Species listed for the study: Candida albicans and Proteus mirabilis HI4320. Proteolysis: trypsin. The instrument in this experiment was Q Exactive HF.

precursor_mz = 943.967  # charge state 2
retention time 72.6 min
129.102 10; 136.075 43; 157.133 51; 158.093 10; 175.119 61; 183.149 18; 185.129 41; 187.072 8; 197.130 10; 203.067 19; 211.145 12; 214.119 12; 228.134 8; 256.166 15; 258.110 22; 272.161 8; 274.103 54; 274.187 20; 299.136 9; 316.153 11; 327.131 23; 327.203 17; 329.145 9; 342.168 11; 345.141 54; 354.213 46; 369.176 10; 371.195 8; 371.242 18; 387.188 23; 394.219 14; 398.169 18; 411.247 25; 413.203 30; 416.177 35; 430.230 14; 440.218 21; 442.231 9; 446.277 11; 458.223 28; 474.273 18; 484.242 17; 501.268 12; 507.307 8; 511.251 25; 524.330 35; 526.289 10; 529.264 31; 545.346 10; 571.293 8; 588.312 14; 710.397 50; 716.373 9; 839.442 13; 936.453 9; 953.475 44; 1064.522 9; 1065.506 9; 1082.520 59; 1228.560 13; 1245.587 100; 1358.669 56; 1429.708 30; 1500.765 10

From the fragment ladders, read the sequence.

The 2+ precursor at m/z 943.967 corresponds to a neutral mass of 1885.919 Da.

Here is the y series, read from the C-terminus and starting from water plus a proton (19.018):
y1 175.119: +156.101 = R
y2 274.187: +99.068 = V
y3 411.247: +137.060 = H
y4 524.330: +113.083 = L/I
y? 710.397: +186.067 = possibly W, or A + D, or E + G (order not shown)
y? 839.442: +129.045 = E
y? 953.475: +114.033 = N
y? 1082.520: +129.045 = E
y? 1245.587: +163.067 = Y
y? 1358.669: +113.082 = L/I
y? 1429.708: +71.039 = A
Last y -> MH+ (whole peptide): 457.22 = a gap of unknown composition

Reading the b ions from the N-terminus, with a proton (1.007) as the start:
b2 185.129: +184.122 = possibly A + L/I (order not shown)
b3 272.161: +87.032 = S
b4 387.188: +115.027 = D
b5 458.223: +71.035 = A
b6 529.264: +71.041 = A

What the steps support is [gap 184.122]SDAALYENE[gap 186.067]LHVR; they leave the rest open. I and L are not distinguished.

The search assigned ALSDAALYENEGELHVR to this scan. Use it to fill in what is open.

184.122: AL, 184.121 by calculation
186.067: GE, 186.064 by calculation
Calculated mass 1885.917 Da; observed 1885.919 Da.

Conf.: firm
Assignments: 136.08: imm. Y, 157.13: a2, 158.09: y1-NH3, 175.12: y1, 185.13: b2, 187.07: internal DA, 203.07: internal SD, 256.17: internal AAL, 258.11: internal DAA, 272.16: b3, 274.10: internal SDA, 274.19: y2, 316.15: internal LSD, 345.14: internal SDAA, 369.18: b4-H2O, 371.20: internal DAAL, 387.19: b4, 394.22: y3-NH3, 411.25: y3, 430.23: a5, 440.22: b5-H2O, 458.22: b5, 501.27: a6, 507.31: y4-NH3, 511.25: b6-H2O, 524.33: y4, 529.26: b6, 710.40: y6, 839.44: y7, 936.45: y8-NH3, 953.48: y8, 1064.52: y9-H2O, 1065.51: y9-NH3, 1082.52: y9, 1228.56: y10-NH3, 1245.59: y10, 1358.67: y11, 1429.71: y12